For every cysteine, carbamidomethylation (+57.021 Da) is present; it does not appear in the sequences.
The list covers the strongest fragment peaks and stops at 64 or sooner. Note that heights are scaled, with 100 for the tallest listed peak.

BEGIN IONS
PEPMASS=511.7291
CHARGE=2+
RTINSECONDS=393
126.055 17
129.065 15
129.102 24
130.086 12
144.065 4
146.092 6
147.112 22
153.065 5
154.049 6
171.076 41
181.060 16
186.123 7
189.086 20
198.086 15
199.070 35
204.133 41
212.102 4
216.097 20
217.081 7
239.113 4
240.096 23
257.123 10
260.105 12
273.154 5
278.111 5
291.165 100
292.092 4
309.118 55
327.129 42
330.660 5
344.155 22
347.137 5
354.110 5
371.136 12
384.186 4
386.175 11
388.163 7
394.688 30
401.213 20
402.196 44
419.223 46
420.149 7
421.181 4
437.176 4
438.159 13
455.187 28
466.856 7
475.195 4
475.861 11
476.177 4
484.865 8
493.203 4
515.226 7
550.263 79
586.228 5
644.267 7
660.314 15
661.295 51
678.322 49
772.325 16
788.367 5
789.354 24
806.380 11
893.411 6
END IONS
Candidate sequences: {"ESQQMQSGK": "99%"}
PTMs: none
Chemical formula: C39H67N13O17S
Precursor error: -6.1 ppm
Share of listed intensity explained: 72%
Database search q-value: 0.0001
Residues the ladder does not order: none
Assignments:
147.112  y1
204.133  y2
291.165  y3
419.223  y4
550.263  y5
678.322  y6
806.380  y7
893.411  y8
217.081  b2
129.102  y1-18
130.086  y1-17
186.123  y2-18
273.154  y3-18
401.213  y4-18
402.196  y4-17
660.314  y6-18
661.295  y6-17
330.660  y6-18^2
788.367  y7-18
789.354  y7-17
394.688  y7-18^2
199.070  b2-18
327.129  b3-18
455.187  b4-18
586.228  b5-18
189.086  a2
198.086  int SQ-18
216.097  int SQ
257.123  int QQ
260.105  int QM
344.155  int SQQ
347.137  int MQS
388.163  int QQM
475.195  int SQQM

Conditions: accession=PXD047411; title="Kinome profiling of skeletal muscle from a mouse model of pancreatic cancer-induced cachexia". The sample was sourced from Mus musculus. Quadriceps lysate (1 mg protein) enriched on multiplexed kinase inhibitor beads, then reduced, alkylated and digested with trypsin; C18 cleanup; nanoLC C18 120-min gradient; Orbitrap data-dependent acquisition with HCD. Experimental condition: strain: C57BL/6J; material: quadriceps muscle; extract: multiplexed kinase inhibitor bead enrichment. Cleaved with trypsin. Measured on Q Exactive HF (HCD).